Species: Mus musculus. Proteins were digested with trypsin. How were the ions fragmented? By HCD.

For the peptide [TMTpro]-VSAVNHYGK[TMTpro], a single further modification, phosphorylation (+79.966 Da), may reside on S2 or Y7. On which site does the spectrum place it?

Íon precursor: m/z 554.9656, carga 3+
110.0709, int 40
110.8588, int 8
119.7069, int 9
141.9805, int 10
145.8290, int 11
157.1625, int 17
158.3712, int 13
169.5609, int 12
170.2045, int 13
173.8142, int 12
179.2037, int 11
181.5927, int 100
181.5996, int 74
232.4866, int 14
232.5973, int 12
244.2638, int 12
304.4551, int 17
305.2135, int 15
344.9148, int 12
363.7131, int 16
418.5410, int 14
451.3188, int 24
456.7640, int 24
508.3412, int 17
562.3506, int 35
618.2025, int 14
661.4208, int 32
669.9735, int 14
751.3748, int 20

The signal assigned to b_6++ at 456.7640, b_3 at 562.3506 and b_4 at 661.4208 is compatible with Y7 and not with S2. The residue carrying it is Y7: [TMTpro]-VSAVNHY[Phospho]GK[TMTpro].

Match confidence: 0.99
Assignments: immonium H (110.0709), b_3 (562.3506), b_4 (661.4208), b_6++ (456.7640), y_1 (451.3188), y_3 (751.3748), y_2 (508.3412), tag ion (305.2135)